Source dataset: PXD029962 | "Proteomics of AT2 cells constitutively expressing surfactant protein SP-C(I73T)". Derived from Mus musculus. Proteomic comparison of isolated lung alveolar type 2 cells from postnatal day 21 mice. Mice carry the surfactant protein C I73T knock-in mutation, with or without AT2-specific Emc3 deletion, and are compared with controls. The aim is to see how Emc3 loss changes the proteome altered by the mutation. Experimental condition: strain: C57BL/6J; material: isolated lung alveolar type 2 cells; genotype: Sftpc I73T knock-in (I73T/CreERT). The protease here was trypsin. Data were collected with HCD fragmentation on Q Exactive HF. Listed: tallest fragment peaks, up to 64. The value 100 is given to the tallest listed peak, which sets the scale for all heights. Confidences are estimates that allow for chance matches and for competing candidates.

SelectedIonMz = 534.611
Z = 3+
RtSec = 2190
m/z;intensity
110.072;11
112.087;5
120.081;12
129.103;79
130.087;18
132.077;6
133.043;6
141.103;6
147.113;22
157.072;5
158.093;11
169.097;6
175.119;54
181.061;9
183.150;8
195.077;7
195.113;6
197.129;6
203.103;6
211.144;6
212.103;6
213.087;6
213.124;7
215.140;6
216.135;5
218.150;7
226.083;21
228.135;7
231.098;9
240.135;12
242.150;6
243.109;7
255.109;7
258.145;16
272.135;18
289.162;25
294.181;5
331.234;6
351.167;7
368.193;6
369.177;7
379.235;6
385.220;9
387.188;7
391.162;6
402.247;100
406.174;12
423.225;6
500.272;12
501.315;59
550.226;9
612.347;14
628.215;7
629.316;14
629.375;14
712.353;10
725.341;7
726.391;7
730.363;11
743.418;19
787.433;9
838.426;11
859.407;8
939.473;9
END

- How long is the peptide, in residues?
  The peptide has 13 residues.

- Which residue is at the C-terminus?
  R = arginine.

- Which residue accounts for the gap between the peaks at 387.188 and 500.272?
  Between the peaks lies a gap of 113.084, matching leucine or isoleucine (L/I), for which the residue mass is 113.084.

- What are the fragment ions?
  [(175.12, "y(1)"), (289.16, "y(2)"), (402.25, "y(3)"), (501.32, "y(4)"), (629.38, "y(5)"), (743.42, "y(6)"), (258.15, "b(2)"), (387.19, "b(3)"), (500.27, "b(4)"), (629.32, "b(5)"), (730.36, "b(6)"), (859.41, "b(7)"), (158.09, "y(1)-NH3"), (272.14, "y(2)-NH3"), (385.22, "y(3)-NH3"), (612.35, "y(5)-NH3"), (726.39, "y(6)-NH3"), (240.14, "b(2)-H2O"), (369.18, "b(3)-H2O"), (712.35, "b(6)-H2O"), (203.10, "internal-ET-CO"), (213.09, "internal-ET-H2O"), (228.14, "internal-QV"), (231.10, "internal-ET"), (243.11, "internal-NQ"), (112.09, "R-NH3 immonium")]

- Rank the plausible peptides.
  KEELETENQVLNR
Probability correct: 99%

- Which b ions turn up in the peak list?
  b2, b3, b4, b5, b6 and b7.

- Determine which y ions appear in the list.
  y1, y2, y3, y4, y5 and y6.